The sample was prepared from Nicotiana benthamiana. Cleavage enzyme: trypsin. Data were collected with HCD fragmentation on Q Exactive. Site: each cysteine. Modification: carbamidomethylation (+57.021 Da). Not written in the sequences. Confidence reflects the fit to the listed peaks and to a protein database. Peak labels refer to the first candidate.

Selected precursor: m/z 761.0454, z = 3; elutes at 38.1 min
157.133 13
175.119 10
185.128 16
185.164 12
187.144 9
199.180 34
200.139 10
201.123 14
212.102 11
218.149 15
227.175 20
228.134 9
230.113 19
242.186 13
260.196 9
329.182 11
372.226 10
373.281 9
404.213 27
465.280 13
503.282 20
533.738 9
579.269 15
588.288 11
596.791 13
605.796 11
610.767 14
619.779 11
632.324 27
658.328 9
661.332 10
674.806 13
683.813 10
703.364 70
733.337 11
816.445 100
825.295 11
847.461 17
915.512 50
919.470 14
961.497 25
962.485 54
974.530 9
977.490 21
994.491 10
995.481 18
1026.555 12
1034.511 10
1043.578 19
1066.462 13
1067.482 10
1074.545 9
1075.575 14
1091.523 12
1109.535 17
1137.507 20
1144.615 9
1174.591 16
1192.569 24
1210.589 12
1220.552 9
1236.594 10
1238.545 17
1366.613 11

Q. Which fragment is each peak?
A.
- internal-LA-CO, 157.133
- internal-LA, 185.128
- y2-H2O, 200.139
- y2-NH3, 201.123
- internal-TQ-H2O, 212.102
- y2, 218.149
- internal-QV, 228.134
- internal-TQ, 230.113
- b2, 242.186
- y3-H2O, 329.182
- y4, 404.213
- y5, 503.282
- b9^2, 533.738
- b11-H2O^2, 610.767
- b11^2, 619.779
- y6, 632.324
- b12-H2O^2, 674.806
- b12^2, 683.813
- y7, 703.364
- b13^2, 733.337
- y8, 816.445
- y9, 915.512
- y10-NH3, 1026.555
- y10, 1043.578
- b9, 1066.462
- b10, 1137.507
- y11, 1144.615
- b11-H2O, 1220.552
- b11, 1238.545
- b12, 1366.613

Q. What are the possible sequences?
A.
- KLPM(ox)FGCTDATQVLAEVGEAK (confidence 0.95)

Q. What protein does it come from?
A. Ribulose bisphosphate carboxylase small subunit, chloroplastic (LOC107771723, Q84QE5, Nicotiana tabacum), residues 128 to 148.

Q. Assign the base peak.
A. m/z 816.445 is labelled y8, which refers to the last 8 residues (LAEVGEAK), charge 1+.